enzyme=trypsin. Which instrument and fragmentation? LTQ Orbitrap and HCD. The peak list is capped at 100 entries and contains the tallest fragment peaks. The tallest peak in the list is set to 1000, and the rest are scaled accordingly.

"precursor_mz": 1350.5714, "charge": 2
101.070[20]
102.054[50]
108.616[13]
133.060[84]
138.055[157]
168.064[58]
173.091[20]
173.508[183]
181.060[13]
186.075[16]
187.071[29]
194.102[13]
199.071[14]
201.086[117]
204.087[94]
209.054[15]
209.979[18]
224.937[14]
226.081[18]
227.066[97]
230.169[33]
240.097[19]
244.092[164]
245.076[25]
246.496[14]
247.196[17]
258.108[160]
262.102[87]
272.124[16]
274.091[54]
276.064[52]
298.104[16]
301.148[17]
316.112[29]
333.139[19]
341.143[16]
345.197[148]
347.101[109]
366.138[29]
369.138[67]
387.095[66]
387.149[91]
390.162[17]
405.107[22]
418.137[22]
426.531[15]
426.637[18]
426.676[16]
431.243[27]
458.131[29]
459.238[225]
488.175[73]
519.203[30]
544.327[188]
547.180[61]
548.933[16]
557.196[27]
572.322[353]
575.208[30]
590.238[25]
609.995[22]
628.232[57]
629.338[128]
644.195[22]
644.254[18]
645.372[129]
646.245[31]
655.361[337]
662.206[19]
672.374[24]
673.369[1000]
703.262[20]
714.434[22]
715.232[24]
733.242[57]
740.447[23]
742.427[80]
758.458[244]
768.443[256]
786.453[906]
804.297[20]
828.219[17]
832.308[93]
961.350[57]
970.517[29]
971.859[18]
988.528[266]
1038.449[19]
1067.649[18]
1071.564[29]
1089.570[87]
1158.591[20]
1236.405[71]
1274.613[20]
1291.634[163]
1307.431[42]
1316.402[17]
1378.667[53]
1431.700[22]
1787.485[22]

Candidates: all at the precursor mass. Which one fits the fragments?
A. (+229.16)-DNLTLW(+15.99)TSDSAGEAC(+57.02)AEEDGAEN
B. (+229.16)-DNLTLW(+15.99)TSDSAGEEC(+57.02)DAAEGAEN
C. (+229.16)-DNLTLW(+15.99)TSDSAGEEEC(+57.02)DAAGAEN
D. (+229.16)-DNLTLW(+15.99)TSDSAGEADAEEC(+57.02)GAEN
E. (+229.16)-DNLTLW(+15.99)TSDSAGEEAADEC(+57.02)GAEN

Option B: (+229.16)-DNLTLW(+15.99)TSDSAGEEC(+57.02)DAAEGAEN. Series b and y, matched ions: 13 for A, 15 for B, 13 for C, 13 for D and 13 for E.

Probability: 0.90
Ion assignments:
673.369 b(4)
786.453 b(5)
572.322 b(3)
655.361 b(4)-H2O
988.528 b(6)
768.443 b(5)-H2O
758.458 a(5)
459.238 b(2)
544.327 a(3)
244.092 y(2)-H2O
1291.634 b(9)
258.108 int. AGE
345.197 b(1)
645.372 a(4)
201.086 int. AE
347.101 int. C(+57.02)DA
387.149 int. AGEE
1089.570 b(7)
262.102 y(2)
133.060 y(1)
387.095 int. EC(+57.02)D-H2O
1378.667 b(10)
276.064 int. C(+57.02)D
102.054 immonium E
230.169 cleaved tag
519.203 y(5)
1071.564 b(7)-H2O
970.517 b(6)-H2O
187.071 int. GE
316.112 y(3)-NH3
431.243 a(2)
590.238 y(6)
245.076 y(2)-NH3
1431.700 b(11)-H2O
405.107 int. EC(+57.02)D
418.137 int. C(+57.02)DAA
173.091 int. AE-CO
1274.613 b(9)-NH3
1158.591 b(8)-H2O
333.139 y(3)
240.097 int. AGE-H2O
644.254 y(7)-NH3
390.162 y(4)
272.124 int. AAE